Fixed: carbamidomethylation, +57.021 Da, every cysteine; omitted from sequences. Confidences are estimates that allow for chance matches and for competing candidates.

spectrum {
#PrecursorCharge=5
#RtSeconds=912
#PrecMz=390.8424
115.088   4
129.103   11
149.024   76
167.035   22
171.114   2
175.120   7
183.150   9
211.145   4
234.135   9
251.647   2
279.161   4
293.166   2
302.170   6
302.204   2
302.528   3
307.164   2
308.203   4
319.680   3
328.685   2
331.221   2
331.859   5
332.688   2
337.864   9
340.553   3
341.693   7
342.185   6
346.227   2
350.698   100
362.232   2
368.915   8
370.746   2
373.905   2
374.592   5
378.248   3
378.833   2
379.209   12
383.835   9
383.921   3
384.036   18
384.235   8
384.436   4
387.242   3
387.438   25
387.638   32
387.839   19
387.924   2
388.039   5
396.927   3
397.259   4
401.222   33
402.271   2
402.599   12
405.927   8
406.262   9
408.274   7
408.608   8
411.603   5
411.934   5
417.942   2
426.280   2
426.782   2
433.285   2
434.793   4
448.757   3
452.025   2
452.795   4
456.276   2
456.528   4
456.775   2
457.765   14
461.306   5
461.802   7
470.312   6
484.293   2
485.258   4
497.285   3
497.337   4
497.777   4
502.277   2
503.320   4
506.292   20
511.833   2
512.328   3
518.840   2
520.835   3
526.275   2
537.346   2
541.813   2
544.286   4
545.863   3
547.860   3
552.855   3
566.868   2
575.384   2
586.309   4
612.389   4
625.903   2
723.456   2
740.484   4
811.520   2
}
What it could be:
- KKLRVDKAPLTPTGNRR 99%
PTMs: none; Molecular formula: C84H152N30O23; Monoisotopic mass: 1949.1647 Da; Mass error: +5.6 ppm; Bond coverage: 11 of 16; Protein's organism: Homo sapiens; Neutral mass: 1949.176 Da
Peak assignments: 350.698: y6^2+; 401.222: y7^2+; 387.638: parent-NH3^5+ 13C; 387.438: parent-NH3^5+; 506.292: y9^2+; 387.839: parent-NH3^5+ 13C2; 457.765: y8^2+; 129.103: b2^2+; 234.135: y6^3+; 183.150: internal PL-CO; 337.864: y9^3+; 341.693: y6-H2O^2+; 461.802: b8-NH3^2+; 175.120: y1; 342.185: y6-NH3^2+; 302.170: y5^2+; 470.312: b8^2+; 388.039: parent-NH3^5+ 13C3; 461.306: b8-H2O^2+; 586.309: y5-NH3; 740.484: b6; 211.145: internal PL; 434.793: b7^2+; 485.258: y4-NH3; 497.777: y9-NH3^2+; 497.285: y9-H2O^2+; 387.242: parent-H2O^5+; 448.757: y8-H2O^2+; 383.921: b10^3+; 526.275: internal PTGNR; 362.232: b6-NH3^2+; 723.456: b6-NH3; 575.384: b10^2+; 426.782: b7-NH3^2+ 13C; 426.280: b7-NH3^2+; 331.221: y2; 346.227: b9^3+; 293.166: y5-H2O^2+; 484.293: internal LRVD; 566.868: b10-NH3^2+; 518.840: b9^2+; 251.647: y4^2+; 370.746: b6^2+; 625.903: b11^2+; 541.813: y10^2+

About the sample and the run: Sample origin: Homo sapiens. enzyme=trypsin. How were the ions fragmented? By HCD.